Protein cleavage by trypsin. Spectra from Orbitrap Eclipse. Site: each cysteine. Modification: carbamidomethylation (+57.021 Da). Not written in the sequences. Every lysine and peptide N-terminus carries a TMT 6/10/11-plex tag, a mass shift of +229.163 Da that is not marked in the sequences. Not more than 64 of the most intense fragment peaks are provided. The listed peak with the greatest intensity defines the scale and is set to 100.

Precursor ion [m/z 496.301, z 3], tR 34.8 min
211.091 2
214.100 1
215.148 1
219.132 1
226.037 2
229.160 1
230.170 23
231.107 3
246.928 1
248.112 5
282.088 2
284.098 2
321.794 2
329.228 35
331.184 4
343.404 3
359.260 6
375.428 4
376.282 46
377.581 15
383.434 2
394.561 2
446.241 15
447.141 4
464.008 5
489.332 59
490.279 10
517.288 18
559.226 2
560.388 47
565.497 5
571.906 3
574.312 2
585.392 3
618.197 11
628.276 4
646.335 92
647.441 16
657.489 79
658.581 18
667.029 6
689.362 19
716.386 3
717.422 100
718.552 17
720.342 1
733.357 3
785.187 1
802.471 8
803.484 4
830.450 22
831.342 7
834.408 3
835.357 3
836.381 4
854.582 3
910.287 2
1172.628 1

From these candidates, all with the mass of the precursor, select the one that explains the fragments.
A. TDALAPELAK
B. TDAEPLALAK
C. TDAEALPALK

C = TDAEALPALK.

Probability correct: 99%
Annotation: whole tag (230.170), y4++ (329.228), y1-NH3 (359.260), y1 (376.282), b2 (446.241), precursor-H2O+++ (490.279), b3 (517.288), y3 (560.388), b4 (646.335), b6 (830.450)